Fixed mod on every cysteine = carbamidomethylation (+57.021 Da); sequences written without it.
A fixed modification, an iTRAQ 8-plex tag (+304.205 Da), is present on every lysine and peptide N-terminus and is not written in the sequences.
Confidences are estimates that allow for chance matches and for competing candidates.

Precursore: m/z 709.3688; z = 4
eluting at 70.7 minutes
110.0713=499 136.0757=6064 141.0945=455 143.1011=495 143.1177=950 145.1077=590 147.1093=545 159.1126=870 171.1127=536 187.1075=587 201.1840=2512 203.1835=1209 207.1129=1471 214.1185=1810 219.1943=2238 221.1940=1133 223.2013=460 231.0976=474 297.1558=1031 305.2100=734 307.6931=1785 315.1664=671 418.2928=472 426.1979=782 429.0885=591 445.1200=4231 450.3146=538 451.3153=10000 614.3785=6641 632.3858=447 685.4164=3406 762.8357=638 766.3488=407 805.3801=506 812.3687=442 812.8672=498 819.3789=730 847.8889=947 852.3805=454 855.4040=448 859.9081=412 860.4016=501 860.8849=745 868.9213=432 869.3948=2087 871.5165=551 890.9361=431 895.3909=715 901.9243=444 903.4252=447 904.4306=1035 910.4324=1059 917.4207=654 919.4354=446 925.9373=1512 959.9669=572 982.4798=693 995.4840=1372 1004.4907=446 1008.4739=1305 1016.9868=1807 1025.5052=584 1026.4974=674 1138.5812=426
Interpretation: none found
Observed mass: 2833.446 Da

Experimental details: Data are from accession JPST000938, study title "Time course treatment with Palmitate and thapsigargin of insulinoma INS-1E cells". The origin of the sample is Rattus rattus. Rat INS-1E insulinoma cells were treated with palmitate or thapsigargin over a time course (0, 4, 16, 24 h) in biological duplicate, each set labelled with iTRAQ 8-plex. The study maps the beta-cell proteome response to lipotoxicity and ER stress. Sample conditions: material: INS-1E insulinoma cells; strain: INS-1E. Protease used: trypsin. The mass spectrometer used was LTQ Orbitrap Velos, with HCD as the fragmentation method.